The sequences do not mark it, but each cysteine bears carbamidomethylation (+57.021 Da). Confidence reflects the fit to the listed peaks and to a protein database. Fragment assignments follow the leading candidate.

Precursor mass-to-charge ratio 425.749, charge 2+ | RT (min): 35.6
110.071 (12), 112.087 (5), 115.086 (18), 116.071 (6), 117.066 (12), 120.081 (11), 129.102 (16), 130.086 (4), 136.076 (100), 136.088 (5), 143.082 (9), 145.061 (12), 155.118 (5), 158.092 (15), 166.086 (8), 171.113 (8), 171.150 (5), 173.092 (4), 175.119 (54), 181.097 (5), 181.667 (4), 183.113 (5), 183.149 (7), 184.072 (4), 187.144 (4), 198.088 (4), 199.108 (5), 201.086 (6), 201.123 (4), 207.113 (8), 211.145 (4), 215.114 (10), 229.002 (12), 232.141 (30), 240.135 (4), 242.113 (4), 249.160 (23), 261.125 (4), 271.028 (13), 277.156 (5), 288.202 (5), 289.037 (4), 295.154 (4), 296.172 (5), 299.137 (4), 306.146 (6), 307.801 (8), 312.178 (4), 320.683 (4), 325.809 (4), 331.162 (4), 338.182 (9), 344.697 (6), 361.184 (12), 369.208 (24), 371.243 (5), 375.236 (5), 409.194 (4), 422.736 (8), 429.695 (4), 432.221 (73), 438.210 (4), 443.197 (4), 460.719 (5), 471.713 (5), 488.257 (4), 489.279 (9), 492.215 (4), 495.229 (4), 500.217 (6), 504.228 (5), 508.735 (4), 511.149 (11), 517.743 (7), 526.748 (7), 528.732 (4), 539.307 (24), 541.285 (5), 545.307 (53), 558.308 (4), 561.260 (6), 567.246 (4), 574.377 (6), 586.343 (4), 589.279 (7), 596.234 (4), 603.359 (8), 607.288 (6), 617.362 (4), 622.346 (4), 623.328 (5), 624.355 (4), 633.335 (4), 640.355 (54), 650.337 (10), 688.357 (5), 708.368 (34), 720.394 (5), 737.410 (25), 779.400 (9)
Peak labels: 110.071 is Imm-H, 112.087 is Imm-R-NH3, 158.092 is y1-NH3, 175.119 is y1, 183.149 is a2, 211.145 is b2, 295.154 is y2-NH3, 312.178 is y2, 320.683 is y5²⁺, 369.208 is y6²⁺, 409.194 is y3-NH3, 539.307 is y4, 622.346 is y5-H2O, 623.328 is y5-NH3, 640.355 is y5, 737.410 is y6
Ranking:
#1 LPTINHR (confidence 95%)
Modified residues: none
Elemental formula: C37H63N13O10
Backbone bonds with an ion: 5 of 6
Protein: Phosphatidylinositol mannoside acyltransferase (patA, P9WMB5)
Protein positions: 99-105
Species: Mycobacterium tuberculosis
Probably co-isolated: AAYLAEGR (2+), giving 143.082 is b2, 232.141 is y2, 306.146 is b3, 361.184 is y3, 432.221 is y4, 545.307 is y5, 708.368 is y6

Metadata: Sample: Mycobacterium tuberculosis H37Rv. The protease here was trypsin. These spectra were measured on Orbitrap Eclipse.